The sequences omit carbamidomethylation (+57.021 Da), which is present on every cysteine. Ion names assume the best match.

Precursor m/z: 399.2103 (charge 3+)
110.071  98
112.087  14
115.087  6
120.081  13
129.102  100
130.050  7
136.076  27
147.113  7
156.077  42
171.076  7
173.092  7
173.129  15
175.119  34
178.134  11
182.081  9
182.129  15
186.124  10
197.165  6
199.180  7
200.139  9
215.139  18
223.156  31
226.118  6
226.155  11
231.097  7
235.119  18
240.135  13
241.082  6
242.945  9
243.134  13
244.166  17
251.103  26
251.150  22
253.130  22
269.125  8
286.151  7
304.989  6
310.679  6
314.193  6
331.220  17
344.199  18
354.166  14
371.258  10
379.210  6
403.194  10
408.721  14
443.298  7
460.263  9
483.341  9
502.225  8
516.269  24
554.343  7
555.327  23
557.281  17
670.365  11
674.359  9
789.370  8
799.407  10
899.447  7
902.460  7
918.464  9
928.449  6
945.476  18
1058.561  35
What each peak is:
m/z 175.119: y(1) +R
m/z 331.220: y(2) +R
m/z 460.263: y(3) +E
m/z 344.199: y(5)++ +LN
m/z 408.721: y(6)++ +E
m/z 945.476: y(7) +E
m/z 1058.561: y(8) +L
m/z 251.150: b(2) +HL
m/z 314.193: y(2)-NH3
m/z 557.281: y(4)-NH3
m/z 670.365: y(5)-NH3
m/z 799.407: y(6)-NH3
m/z 928.449: y(7)-NH3
m/z 223.156: a(2)
m/z 110.071: imm. H
m/z 112.087: imm. R-NH3
Candidate: HLEELNERR 99%
Modified residues: none; Calculated mass: 1194.6105 Da; Share of listed intensity explained: 36%; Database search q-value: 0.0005; Source protein: Eukaryotic translation initiation factor 3 subunit A (egl-45, P34339); Location: 714-722; Protein's organism: Caenorhabditis elegans; Observed mass: 1194.609 Da; Residues the ladder does not order: L5-N6

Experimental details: The sample under study is from Caenorhabditis elegans. Sample details: strain: syp-4::ha(ie29); gfp::cosa-1(meIs8); genotype: HA-tagged SYP-4, GFP-tagged COSA-1; material: meiotic nuclei from germline; time: young adult (48 hours after L1); medium: peptone-enriched nematode growth medium with E. coli OP50; treatment: bait: anti-HA antibody (SYP-4::HA); extract: anti-HA immunoprecipitation, in-gel digestion. The protease used was chymotrypsin.